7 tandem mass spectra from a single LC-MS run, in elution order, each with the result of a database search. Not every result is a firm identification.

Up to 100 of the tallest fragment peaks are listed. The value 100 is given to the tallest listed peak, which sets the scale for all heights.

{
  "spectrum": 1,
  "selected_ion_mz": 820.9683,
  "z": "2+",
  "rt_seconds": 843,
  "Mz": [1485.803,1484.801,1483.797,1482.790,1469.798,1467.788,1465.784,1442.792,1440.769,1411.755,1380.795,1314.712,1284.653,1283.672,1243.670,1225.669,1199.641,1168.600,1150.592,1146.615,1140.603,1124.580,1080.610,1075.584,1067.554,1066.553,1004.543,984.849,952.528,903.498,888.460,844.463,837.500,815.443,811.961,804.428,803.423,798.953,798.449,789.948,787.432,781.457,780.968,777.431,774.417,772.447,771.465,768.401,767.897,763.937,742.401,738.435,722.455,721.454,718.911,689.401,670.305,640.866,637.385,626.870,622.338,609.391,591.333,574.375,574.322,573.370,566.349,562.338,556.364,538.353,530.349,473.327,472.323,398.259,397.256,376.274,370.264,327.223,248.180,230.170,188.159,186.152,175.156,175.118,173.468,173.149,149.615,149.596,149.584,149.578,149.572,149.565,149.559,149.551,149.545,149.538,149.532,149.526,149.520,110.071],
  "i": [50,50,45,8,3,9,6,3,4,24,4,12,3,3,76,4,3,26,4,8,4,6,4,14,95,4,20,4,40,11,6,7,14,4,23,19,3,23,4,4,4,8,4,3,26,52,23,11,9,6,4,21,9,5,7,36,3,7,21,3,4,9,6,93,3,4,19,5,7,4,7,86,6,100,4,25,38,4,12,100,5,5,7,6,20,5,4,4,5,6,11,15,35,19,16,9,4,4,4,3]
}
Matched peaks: 376.27 y1+, 473.33 y2+, 574.38 y3+, 689.40 y4+, 804.43 y5+, 903.50 y6+, 1004.54 y7+, 1075.58 y8+, 1146.62 y9+, 1243.67 y10+, 622.34 y10++, 1314.71 y11+, 327.22 b1+, 398.26 b2+, 566.35 b4+, 637.39 b5+, 738.44 b6+, 837.50 b7+, 952.53 b8+, 1067.55 b9+, 1168.60 b10+, 556.36 y3-H2O+, 1225.67 y10-H2O+, 1150.59 b10-H2O+, 370.26 a2+, 538.35 a4+, 609.39 a5+, 1140.60 a10+, 811.96 p-H2O++, 230.17 intact tag
Proposed sequence: [+229.1629]-PAPAATVDDTPK[+229.1629]
Chance of being right: 99%

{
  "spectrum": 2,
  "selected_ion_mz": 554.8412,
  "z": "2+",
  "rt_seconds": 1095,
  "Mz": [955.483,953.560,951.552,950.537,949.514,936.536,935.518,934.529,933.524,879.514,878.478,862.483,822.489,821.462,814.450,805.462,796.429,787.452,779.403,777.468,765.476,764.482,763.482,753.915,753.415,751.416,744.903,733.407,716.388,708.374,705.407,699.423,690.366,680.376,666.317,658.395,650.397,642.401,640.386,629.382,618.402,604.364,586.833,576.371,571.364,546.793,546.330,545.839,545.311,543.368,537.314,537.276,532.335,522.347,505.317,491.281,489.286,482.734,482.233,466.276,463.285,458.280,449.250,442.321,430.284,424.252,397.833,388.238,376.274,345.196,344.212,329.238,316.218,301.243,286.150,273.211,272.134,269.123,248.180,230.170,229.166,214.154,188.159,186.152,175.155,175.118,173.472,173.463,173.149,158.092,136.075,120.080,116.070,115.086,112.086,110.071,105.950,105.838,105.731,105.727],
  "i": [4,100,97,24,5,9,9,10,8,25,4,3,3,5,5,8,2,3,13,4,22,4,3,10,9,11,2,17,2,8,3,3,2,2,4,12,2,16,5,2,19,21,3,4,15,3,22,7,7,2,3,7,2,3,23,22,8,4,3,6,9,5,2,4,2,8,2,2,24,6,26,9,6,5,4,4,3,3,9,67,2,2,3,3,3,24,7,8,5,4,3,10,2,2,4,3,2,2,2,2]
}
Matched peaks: 175.12 y1+, 466.28 y4+, 537.31 y5+, 650.40 y6+, 763.48 y7+, 345.20 b1+, 458.28 b2+, 571.36 b3+, 642.40 b4+, 158.09 y1-NH3+, 449.25 y4-NH3+, 430.28 a2+, 543.37 a3+, 112.09 imm R-NH3, 230.17 intact tag, 764.48 y7+ M+1
Proposed sequence: [+229.1629]-DLLAPPPR isolated at M+1
Chance of being right: 65%
Could also be: none of these (confidence 35%)

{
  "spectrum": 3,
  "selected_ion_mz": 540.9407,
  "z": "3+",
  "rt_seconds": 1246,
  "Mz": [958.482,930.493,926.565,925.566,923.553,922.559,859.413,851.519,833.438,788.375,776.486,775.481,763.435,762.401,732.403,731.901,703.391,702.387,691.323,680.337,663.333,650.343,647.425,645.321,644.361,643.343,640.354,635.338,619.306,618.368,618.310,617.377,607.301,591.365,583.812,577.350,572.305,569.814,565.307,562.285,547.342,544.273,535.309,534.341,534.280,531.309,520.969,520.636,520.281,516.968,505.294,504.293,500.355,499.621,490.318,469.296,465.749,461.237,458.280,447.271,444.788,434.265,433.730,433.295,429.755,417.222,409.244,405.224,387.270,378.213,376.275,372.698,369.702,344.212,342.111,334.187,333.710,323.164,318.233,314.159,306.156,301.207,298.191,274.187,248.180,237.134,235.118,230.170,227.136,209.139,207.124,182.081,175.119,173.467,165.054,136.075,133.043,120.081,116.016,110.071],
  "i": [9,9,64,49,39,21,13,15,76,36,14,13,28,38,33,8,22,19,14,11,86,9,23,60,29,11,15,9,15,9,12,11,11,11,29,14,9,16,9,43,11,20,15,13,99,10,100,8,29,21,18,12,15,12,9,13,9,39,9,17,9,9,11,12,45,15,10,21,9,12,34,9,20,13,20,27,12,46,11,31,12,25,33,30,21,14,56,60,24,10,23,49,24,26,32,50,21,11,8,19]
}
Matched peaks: 182.08 y1+, 342.11 y2+, 691.32 y5+, 788.38 y6+, 859.41 y7+, 958.48 y8+, 301.21 b1+, 461.24 b2+, 562.29 b3+, 663.33 b4+, 762.40 b5+, 833.44 b6+, 930.49 b7+, 534.28 b8++, 583.81 b9++, 640.35 b10++, 544.27 b3-H2O+, 645.32 b4-H2O+, 635.34 a4+, 306.16 int APH, 334.19 int PHV, 405.22 int VAPH, 447.27 int PHVL, 607.30 int PHVLC[+57.0215], 110.07 imm H, 133.04 imm C(cam), 136.08 imm Y, 230.17 intact tag
Proposed sequence: [+229.1629]-AC[+57.0215]TTVAPHVLC[+57.0215]Y
Chance of being right: 99%

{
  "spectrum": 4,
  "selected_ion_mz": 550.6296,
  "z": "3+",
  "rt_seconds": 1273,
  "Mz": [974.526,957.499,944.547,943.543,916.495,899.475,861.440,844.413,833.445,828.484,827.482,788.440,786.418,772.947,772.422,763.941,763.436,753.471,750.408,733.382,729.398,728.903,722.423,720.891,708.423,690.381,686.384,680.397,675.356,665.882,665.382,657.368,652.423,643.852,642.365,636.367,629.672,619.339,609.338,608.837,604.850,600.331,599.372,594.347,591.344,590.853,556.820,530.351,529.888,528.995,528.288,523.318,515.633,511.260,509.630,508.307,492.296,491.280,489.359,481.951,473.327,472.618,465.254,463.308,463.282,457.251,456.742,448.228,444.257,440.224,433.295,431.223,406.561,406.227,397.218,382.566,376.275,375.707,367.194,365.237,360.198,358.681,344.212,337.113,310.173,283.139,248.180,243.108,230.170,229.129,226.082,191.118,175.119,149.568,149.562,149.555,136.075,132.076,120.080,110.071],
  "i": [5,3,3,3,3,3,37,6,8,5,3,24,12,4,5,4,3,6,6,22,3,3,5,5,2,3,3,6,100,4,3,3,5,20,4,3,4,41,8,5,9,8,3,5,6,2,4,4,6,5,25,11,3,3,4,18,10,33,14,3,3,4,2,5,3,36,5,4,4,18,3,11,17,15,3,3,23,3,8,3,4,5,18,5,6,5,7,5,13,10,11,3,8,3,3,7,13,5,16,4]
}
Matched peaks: 175.12 y1+, 360.20 y3+, 457.25 y4+, 229.13 y4++, 528.29 y5+, 675.36 y6+, 788.44 y7+, 916.50 y8+, 344.21 b1+, 491.28 b2+, 619.34 b3+, 733.38 b4+, 861.44 b5+, 974.53 b6+, 440.22 y4-NH3+, 511.26 y5-NH3+, 899.48 y8-NH3+, 844.41 b5-NH3+, 957.50 b6-NH3+, 463.28 a2+, 591.34 a3+, 833.45 a5+, 243.11 int QN, 283.14 int PGQ, 120.08 imm F, 230.17 intact tag
Proposed sequence: [+229.1629]-NFQNQIFAPGQR isolated at M+1
Chance of being right: 99%

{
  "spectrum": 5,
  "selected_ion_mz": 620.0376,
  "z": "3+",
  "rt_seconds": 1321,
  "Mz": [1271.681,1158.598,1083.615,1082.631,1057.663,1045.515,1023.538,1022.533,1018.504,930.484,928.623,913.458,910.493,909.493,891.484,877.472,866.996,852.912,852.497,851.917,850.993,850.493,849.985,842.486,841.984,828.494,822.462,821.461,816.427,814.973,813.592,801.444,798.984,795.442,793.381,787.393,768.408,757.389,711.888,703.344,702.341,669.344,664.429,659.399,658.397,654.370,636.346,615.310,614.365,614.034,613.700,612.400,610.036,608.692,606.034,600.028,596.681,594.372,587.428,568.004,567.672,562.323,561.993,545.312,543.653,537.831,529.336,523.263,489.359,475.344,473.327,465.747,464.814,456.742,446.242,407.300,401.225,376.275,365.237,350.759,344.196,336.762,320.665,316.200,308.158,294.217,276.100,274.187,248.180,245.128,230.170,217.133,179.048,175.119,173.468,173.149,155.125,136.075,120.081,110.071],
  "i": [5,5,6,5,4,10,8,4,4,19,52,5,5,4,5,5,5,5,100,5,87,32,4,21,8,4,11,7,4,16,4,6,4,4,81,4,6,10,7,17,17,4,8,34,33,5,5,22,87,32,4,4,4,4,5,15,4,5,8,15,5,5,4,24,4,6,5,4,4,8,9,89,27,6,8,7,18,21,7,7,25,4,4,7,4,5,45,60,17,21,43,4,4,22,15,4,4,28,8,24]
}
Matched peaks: -
Proposed sequence: unassigned

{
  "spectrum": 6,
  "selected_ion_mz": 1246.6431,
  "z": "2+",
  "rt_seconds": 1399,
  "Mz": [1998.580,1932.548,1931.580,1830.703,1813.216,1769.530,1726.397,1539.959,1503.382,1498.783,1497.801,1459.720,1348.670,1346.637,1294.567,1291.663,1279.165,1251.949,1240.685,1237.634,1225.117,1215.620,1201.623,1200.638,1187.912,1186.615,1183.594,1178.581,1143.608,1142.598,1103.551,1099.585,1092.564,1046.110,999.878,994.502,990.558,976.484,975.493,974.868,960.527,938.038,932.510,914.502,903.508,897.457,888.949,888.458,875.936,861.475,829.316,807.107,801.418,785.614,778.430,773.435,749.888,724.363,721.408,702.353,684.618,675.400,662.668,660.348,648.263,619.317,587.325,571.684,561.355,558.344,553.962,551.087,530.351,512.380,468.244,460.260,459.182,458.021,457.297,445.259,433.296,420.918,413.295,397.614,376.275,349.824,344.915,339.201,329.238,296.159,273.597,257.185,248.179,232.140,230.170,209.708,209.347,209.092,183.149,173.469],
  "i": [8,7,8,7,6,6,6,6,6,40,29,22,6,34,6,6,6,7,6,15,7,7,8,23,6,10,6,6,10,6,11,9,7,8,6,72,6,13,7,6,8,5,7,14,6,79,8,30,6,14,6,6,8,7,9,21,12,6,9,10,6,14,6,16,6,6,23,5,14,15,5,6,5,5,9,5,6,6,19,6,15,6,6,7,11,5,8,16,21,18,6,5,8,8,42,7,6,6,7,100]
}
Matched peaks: 376.28 y1+, 433.30 y2+, 561.36 y3+, 675.40 y4+, 861.48 y5+, 932.51 y6+, 1201.62 y9+, 1498.78 y12+, 749.89 y12++, 329.24 b1+, 457.30 b2+, 558.34 b3+, 721.41 b4+, 778.43 b5+, 994.50 b7+, 1178.58 b9+, 1291.66 b10+, 976.48 b7-H2O+, 530.35 a3+, 1237.63 p-H2O++, 230.17 intact tag
Proposed sequence: [+229.1629]-VQTYGTDPSLGPN[+0.9840]AWNQGK[+229.1629]
Chance of being right: 70%
Could also be: [+229.1629]-VQTYGTDPSLGPNAWNQGK[+229.1629] isolated at M+1 (confidence 20%)
The 1 Da shift has two readings: isotope or deamidation.

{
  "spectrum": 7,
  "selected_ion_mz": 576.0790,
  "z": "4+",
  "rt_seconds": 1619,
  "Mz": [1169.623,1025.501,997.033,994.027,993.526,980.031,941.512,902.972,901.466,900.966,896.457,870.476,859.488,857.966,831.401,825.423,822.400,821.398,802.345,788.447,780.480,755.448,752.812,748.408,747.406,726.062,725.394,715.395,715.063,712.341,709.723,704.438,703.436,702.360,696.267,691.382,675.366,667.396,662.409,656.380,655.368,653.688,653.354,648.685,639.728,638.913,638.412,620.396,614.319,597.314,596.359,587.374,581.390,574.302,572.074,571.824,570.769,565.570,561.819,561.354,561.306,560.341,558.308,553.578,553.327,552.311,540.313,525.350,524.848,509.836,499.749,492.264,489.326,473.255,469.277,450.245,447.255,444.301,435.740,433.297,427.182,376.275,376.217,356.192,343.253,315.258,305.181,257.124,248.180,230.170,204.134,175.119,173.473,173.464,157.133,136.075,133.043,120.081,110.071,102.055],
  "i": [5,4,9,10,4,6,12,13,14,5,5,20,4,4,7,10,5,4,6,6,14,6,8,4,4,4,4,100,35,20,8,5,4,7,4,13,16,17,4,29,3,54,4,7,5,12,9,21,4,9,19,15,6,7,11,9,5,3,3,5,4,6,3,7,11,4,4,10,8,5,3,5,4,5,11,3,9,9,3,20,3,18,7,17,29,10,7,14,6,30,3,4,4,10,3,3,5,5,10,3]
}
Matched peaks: 376.28 y1+, 620.40 y3+, 489.33 y4++, 524.85 y5++, 581.39 y6++, 638.41 y7++, 857.97 y10++, 980.03 y12++, 653.69 y12+++, 343.25 b1+, 587.37 b3+, 747.41 b4+, 315.26 a1+, 571.82 p-NH3++++, 120.08 imm F, 133.04 imm C(cam), 230.17 intact tag, 525.35 y5++ M+1, 572.07 p-NH3++++ M+1, 638.91 y7++ M+1
Proposed sequence: [+229.1629]-LPFC[+57.0215]QENLAK[+229.1629]PFK[+229.1629] with a sodium ion in place of a proton (+21.982 Da) (unlocalised)
Chance of being right: 90%

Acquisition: Sample origin: Thermochaetoides thermophila. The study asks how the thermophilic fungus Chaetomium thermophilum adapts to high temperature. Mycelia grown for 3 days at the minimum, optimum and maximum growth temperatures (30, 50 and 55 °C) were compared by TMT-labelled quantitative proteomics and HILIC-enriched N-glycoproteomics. The sample: strain: CGMCC 3.17990; material: mycelium; medium: CCM medium; time: 3 days growth; temperature: 30, 50 and 55 °C mixed in one TMT set; fraction: 9. Proteins were proteolysed with trypsin. Instrument: Q Exactive Plus (fragmentation by HCD).